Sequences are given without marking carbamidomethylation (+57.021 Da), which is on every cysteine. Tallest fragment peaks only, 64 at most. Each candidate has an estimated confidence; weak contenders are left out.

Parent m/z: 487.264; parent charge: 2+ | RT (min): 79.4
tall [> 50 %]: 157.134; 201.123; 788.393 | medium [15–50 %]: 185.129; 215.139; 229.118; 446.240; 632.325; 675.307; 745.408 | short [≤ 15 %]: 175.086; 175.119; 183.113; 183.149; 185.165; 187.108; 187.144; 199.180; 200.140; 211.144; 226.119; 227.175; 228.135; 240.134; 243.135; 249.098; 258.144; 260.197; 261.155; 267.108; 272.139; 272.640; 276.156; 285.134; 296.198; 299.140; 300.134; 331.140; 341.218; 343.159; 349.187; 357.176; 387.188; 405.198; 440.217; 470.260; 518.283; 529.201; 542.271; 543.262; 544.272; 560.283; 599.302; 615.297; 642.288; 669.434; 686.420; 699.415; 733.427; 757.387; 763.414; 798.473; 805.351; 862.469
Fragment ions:
mz,ion
276.156,y2
405.198,y3
518.283,y4
632.325,y5
745.408,y6
229.118,b2
258.144,y2-H2O
387.188,y3-H2O
615.297,y5-NH3
201.123,a2
341.218,int. LIN
357.176,int. NIE
470.260,int. INIE
Candidate sequences:
1. DLINIEEK, high
Monoisotopic mass: 972.5128 Da; Matched intensity: 37%; Bond coverage: 5 of 7; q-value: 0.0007; Protein: Putative HTH-type transcriptional regulator aq_268 (aq_268, O66625); Protein positions: 130-137; Measured neutral mass: 972.513 Da; Residues the ladder does not order: D1-L2, E7-K8

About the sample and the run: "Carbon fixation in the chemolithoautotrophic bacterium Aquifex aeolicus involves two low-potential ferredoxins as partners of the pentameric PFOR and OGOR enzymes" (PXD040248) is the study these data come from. The analysed material came from Aquifex aeolicus. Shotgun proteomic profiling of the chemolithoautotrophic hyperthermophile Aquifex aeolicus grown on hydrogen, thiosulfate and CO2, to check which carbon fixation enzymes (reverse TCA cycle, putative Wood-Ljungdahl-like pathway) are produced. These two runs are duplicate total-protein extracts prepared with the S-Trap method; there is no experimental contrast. The sample: strain: VF5; material: cells; medium: SME mineral medium with thiosulfate under H2/CO2; time: late exponential phase; extract: total protein extract (5% SDS), S-Trap digestion. Proteins were digested with trypsin. Spectra were recorded on Q Exactive using HCD fragmentation.